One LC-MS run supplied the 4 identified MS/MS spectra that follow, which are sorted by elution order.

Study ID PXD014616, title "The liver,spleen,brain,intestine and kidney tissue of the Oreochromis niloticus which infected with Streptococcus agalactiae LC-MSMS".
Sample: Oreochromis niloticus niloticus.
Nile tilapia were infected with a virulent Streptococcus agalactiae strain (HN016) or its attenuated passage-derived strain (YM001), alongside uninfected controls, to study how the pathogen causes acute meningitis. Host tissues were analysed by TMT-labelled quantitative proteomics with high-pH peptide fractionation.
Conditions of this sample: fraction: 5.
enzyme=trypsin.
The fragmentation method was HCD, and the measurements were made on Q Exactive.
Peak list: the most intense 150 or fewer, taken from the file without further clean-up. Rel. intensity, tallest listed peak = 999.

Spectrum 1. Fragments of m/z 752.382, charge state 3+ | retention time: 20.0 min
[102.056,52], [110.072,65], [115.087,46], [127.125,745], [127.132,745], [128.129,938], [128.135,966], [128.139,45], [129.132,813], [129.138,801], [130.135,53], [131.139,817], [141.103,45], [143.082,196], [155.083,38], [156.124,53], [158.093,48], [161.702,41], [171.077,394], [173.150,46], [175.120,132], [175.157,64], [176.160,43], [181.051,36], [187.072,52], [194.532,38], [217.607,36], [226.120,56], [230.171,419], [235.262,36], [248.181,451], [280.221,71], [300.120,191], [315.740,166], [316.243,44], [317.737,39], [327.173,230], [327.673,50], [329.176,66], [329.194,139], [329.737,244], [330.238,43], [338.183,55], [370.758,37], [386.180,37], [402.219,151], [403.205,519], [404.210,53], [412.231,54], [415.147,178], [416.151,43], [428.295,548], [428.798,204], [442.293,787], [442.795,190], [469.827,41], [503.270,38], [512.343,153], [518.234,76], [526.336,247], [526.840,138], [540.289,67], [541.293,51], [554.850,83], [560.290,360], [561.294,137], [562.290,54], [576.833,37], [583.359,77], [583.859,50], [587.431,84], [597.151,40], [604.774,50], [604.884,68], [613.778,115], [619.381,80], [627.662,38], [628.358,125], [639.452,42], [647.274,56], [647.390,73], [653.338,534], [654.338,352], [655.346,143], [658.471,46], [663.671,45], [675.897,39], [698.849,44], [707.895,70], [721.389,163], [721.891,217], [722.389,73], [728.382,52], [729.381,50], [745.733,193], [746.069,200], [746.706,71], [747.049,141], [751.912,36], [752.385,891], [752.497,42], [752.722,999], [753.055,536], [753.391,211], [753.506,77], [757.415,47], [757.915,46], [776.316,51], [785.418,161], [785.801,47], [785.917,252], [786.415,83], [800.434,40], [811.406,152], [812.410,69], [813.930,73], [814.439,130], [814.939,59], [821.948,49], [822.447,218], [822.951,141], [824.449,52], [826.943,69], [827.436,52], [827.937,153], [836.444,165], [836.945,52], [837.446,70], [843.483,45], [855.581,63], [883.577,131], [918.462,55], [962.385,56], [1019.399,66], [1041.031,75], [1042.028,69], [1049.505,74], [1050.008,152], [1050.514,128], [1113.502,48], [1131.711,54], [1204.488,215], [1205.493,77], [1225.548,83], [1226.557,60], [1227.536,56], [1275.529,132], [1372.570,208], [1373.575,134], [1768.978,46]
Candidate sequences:
#1 [+229.1629]-K[+229.1629]APQPAGGAGGEEEDGGGGR | very likely
Molecular formula: C87[13C]8H153N27[15N]2O34 | Cleavages seen: 15 of 19 | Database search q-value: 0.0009 | Taxon: Oreochromis niloticus
Fragment assignments: 175.12 y1 +R; 403.21 y5; 518.23 y6 +D; 647.27 y7 +E; 776.32 y8 +E; 962.39 y10 +GE; 1019.40 y11 +G; 1204.49 y14 +GGA; 1275.53 y15 +A; 1372.57 y16 +P; 587.43 b1 +[+229.1629]-K[+229.1629]; 658.47 b2 +A; 329.74 b2^2+; 883.58 b4 +PQ; 442.29 b4^2+; 526.34 b6^2+ +PA; 554.85 b7^2+ +G; 583.36 b8^2+ +G; 647.39 b10^2+ +AG; 675.90 b11^2+ +G; 1041.03 b19^2+; 158.09 y1-NH3; 386.18 y5-NH3; 918.46 b15-NH3^2+; 855.58 a4; 746.71 p-NH3^3+; 752.39 p^3+; 226.12 int PAG; 102.06 imm. E; 230.17 whole tag; 127.13 reporter ion; 127.13 reporter ion; 128.13 reporter ion; 128.14 reporter ion; 128.14 reporter ion; 129.13 reporter ion; 129.14 reporter ion; 130.14 reporter ion; 131.14 reporter ion; 330.24 b2^2+ 13C; 404.21 y5 13C; 442.80 b4^2+ 13C; 526.84 b6^2+ 13C; 583.86 b8^2+ 13C; 752.72 p^3+ 13C; 753.06 p^3+ 13C2; 753.39 p^3+ 13C3; 1205.49 y14 13C; 1373.58 y16 13C

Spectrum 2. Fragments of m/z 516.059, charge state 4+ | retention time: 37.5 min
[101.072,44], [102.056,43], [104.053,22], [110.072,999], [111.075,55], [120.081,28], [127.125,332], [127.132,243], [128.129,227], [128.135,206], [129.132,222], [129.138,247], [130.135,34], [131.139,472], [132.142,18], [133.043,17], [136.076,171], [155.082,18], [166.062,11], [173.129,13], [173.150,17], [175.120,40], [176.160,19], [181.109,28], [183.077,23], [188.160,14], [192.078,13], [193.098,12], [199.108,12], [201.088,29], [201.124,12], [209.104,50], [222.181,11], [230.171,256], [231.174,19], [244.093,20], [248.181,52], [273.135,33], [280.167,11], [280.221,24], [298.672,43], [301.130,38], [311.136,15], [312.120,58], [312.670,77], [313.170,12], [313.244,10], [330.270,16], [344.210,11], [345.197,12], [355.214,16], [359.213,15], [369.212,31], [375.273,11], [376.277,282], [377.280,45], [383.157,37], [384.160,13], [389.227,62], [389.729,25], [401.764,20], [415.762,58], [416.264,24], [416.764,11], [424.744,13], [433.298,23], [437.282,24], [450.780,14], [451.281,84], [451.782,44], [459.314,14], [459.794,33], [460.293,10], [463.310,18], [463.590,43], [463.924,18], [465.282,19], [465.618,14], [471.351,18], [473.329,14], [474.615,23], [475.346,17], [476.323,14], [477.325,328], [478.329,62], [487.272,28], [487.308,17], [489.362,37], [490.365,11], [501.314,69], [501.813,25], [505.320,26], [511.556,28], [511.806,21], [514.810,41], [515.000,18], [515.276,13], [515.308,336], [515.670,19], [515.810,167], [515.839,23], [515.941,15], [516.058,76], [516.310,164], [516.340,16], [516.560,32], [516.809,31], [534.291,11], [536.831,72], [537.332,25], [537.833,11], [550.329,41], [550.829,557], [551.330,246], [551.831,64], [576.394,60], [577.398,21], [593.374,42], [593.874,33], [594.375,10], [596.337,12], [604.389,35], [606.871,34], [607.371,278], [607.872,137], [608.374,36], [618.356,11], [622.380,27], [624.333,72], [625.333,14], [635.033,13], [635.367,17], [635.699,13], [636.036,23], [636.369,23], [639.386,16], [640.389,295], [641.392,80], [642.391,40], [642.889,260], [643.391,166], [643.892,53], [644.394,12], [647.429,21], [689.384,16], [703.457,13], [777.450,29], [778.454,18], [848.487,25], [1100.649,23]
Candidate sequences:
#1 [+229.1629]-K[+229.1629]NEAQAIAHYTK[+229.1629] | near certain
Molecular formula: C84[13C]12H156N21[15N]3O25 | Cleavages seen: 8 of 11 | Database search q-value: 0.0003
Fragment assignments: 376.28 y1 +K[+229.1629]; 477.33 y2 +T; 640.39 y3 +Y; 777.45 y4 +H; 389.23 y4^2+; 848.49 y5 +A; 424.74 y5^2+; 415.76 b3^2+ +[+229.1629]-K[+229.1629]NE; 451.28 b4^2+ +A; 1100.65 b6 +QA; 550.83 b6^2+; 607.37 b7^2+ +I; 642.89 b8^2+ +A; 474.62 b9^3+ +H; 459.31 y2-H2O; 622.38 y3-H2O; 511.56 p-H2O^4+; 511.81 p-NH3^4+; 516.06 p^4+; 181.11 int AH-CO; 183.08 int EA-H2O; 201.09 int EA; 209.10 int AH; 244.09 int NE; 273.14 int HY-CO; 301.13 int HY; 101.07 imm. Q; 102.06 imm. E; 110.07 imm. H; 136.08 imm. Y; 230.17 whole tag; 127.13 reporter ion; 127.13 reporter ion; 128.13 reporter ion; 128.14 reporter ion; 129.13 reporter ion; 129.14 reporter ion; 130.14 reporter ion; 131.14 reporter ion; 111.08 imm. H 13C; 132.14 reporter ion 13C; 231.17 whole tag 13C; 377.28 y1 13C; 389.73 y4^2+ 13C; 416.26 b3^2+ 13C; 416.76 b3^2+ 13C2; 451.78 b4^2+ 13C; 478.33 y2 13C; 516.31 p^4+ 13C; 516.56 p^4+ 13C2; 516.81 p^4+ 13C3; 551.33 b6^2+ 13C; 551.83 b6^2+ 13C2; 607.87 b7^2+ 13C; 608.37 b7^2+ 13C2; 641.39 y3 13C; 642.39 y3 13C2; 643.39 b8^2+ 13C; 643.89 b8^2+ 13C2; 644.39 b8^2+ 13C3; 778.45 y4 13C

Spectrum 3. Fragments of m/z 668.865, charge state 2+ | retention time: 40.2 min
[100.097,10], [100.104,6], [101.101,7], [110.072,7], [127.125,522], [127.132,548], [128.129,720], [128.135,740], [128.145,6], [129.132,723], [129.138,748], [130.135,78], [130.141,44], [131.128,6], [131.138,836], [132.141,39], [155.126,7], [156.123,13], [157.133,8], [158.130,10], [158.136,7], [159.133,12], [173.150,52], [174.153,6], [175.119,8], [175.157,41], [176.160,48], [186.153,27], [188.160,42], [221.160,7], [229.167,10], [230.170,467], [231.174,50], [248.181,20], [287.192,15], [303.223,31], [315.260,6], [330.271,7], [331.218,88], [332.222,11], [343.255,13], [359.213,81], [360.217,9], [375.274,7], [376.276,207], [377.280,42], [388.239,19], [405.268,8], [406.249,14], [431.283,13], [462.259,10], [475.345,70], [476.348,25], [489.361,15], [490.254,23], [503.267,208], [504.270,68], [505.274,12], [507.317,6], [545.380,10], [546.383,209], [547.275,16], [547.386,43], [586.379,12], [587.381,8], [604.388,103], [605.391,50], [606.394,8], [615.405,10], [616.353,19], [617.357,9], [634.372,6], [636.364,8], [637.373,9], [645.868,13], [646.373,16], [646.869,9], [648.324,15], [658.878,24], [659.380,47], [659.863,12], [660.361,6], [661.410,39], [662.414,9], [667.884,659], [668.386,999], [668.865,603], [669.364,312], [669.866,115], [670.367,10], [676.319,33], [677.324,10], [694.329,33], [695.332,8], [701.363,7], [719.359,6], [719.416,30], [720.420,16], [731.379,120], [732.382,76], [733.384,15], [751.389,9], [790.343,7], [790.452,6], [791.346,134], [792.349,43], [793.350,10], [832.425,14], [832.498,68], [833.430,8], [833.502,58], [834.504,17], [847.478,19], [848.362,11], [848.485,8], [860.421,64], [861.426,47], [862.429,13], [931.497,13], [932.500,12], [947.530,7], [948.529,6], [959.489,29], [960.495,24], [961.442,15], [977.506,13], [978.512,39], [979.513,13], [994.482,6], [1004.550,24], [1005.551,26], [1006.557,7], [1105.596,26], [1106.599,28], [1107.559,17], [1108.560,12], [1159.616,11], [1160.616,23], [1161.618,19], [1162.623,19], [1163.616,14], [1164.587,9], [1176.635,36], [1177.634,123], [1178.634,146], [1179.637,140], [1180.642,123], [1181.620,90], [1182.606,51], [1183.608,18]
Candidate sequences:
#1 [+229.1629]-LQDDEMK[+229.1629] | very likely
Molecular formula: C51[13C]8H99N11[15N]2O19S | Cleavages seen: 5 of 6 | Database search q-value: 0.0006 | Taxon: Oreochromis niloticus
Fragment assignments: 376.28 y1 +K[+229.1629]; 507.32 y2 +M; 636.36 y3 +E; 751.39 y4 +D; 994.48 y6 +QD; 343.26 b1 +[+229.1629]-L; 701.36 b4 +QDD; 961.44 b6 +EM; 315.26 a1; 659.86 p-H2O^2+; 668.87 p^2+; 230.17 whole tag; 127.13 reporter ion; 127.13 reporter ion; 128.13 reporter ion; 128.14 reporter ion; 129.13 reporter ion; 129.14 reporter ion; 130.14 reporter ion; 130.14 reporter ion; 131.14 reporter ion; 132.14 reporter ion 13C; 231.17 whole tag 13C; 377.28 y1 13C; 660.36 p-H2O^2+ 13C; 669.36 p^2+ 13C; 669.87 p^2+ 13C2; 670.37 p^2+ 13C3
Likely also present: [+229.1629]-TGDLDEVK[+229.1629] (2+), giving 388.24 b2; 475.35 y2; 503.27 b3; 604.39 y3; 616.35 b4; 719.42 y4; 731.38 b5; 832.50 y5; 860.42 b6; 947.53 y6; 959.49 b7; 1004.55 y7

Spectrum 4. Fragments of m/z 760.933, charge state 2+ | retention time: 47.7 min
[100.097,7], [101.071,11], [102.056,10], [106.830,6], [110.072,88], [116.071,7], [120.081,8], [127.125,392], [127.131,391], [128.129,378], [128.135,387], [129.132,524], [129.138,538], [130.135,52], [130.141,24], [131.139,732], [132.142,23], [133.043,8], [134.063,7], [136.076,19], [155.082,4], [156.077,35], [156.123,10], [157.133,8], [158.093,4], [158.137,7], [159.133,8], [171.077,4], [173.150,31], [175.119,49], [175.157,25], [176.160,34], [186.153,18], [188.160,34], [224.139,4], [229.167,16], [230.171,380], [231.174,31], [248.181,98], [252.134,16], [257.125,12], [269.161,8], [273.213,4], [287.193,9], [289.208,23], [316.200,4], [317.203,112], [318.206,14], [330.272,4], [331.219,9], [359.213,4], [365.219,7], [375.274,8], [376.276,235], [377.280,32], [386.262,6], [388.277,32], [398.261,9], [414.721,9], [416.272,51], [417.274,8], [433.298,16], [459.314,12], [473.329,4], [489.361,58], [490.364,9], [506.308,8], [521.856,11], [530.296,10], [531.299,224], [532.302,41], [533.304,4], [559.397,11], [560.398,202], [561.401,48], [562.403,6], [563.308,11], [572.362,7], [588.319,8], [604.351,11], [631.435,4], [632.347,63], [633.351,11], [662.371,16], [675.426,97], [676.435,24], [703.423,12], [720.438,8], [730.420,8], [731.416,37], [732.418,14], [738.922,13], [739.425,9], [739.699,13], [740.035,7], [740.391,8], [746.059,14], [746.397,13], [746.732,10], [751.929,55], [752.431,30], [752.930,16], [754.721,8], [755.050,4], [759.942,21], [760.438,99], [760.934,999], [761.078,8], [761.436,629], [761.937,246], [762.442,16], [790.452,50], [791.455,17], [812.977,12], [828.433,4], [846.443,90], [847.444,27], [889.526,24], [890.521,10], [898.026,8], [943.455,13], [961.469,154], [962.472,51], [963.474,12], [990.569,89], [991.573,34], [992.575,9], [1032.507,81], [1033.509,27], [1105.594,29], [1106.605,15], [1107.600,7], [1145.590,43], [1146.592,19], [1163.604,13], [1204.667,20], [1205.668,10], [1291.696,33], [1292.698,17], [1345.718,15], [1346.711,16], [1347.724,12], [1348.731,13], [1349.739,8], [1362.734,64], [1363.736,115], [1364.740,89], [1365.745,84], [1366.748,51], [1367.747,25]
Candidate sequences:
#1 [+229.1629]-SVDTVDDAIK[+229.1629] | near certain
Molecular formula: C60[13C]8H115N13[15N]2O23 | Cleavages seen: 9 of 9 | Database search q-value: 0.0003 | Taxon: Oreochromis niloticus
Fragment assignments: 376.28 y1 +K[+229.1629]; 489.36 y2 +I; 560.40 y3 +A; 675.43 y4 +D; 790.45 y5 +D; 889.53 y6 +V; 990.57 y7 +T; 1105.59 y8 +D; 1204.67 y9 +V; 317.20 b1 +[+229.1629]-S; 416.27 b2 +V; 531.30 b3 +D; 632.35 b4 +T; 731.42 b5 +V; 846.44 b6 +D; 961.47 b7 +D; 1032.51 b8 +A; 1145.59 b9 +I; 398.26 b2-H2O; 828.43 b6-H2O; 943.46 b7-H2O; 289.21 a1; 388.28 a2; 604.35 a4; 703.42 a5; 751.93 p-H2O^2+; 760.93 p^2+; 230.17 whole tag; 127.13 reporter ion; 127.13 reporter ion; 128.13 reporter ion; 128.14 reporter ion; 129.13 reporter ion; 129.14 reporter ion; 130.14 reporter ion; 130.14 reporter ion; 131.14 reporter ion; 132.14 reporter ion 13C; 231.17 whole tag 13C; 318.21 b1 13C; 377.28 y1 13C; 417.27 b2 13C; 490.36 y2 13C; 532.30 b3 13C; 533.30 b3 13C2; 561.40 y3 13C; 562.40 y3 13C2; 633.35 b4 13C; 676.44 y4 13C; 732.42 b5 13C; 752.43 p-H2O^2+ 13C; 752.93 p-H2O^2+ 13C2; 761.44 p^2+ 13C; 761.94 p^2+ 13C2; 762.44 p^2+ 13C3; 791.46 y5 13C; 847.44 b6 13C; 962.47 b7 13C; 963.47 b7 13C2; 991.57 y7 13C; 992.58 y7 13C2; 1033.51 b8 13C; 1106.61 y8 13C; 1107.60 y8 13C2; 1146.59 b9 13C; 1205.67 y9 13C